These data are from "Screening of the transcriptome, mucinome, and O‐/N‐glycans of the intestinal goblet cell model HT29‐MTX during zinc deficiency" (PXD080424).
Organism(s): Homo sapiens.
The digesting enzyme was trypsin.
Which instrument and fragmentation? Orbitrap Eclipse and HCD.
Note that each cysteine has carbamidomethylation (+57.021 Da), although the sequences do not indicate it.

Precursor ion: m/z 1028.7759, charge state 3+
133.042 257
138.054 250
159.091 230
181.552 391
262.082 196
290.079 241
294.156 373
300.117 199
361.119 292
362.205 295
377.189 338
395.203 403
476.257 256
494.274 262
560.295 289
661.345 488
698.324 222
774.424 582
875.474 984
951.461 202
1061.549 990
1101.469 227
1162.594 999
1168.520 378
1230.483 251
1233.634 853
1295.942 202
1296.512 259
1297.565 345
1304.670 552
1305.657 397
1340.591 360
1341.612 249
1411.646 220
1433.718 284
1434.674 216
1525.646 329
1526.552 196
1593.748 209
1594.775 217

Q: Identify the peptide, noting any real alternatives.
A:
1) VGHTVGM(+15.99)DCQECTCEAATWTLTCRPK	almost certain

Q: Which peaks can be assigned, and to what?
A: {"1162.594": "y9", "1061.549": "y8", "875.474": "y7", "1233.634": "y10", "774.424": "y6", "1304.670": "y11", "661.345": "y5", "395.203": "b4", "294.156": "b3", "377.189": "b4-H2O", "361.119": "internal CEA", "560.295": "y4", "1433.718": "y12", "494.274": "b5", "133.042": "imm. C(cam)", "476.257": "b5-H2O", "1230.483": "b11", "290.079": "internal EC", "159.091": "imm. W", "698.324": "b7", "1593.748": "y13", "262.082": "internal CT"}

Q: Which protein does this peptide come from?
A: Mucin-5AC (MUC5AC, P98088), residues 5288 to 5313.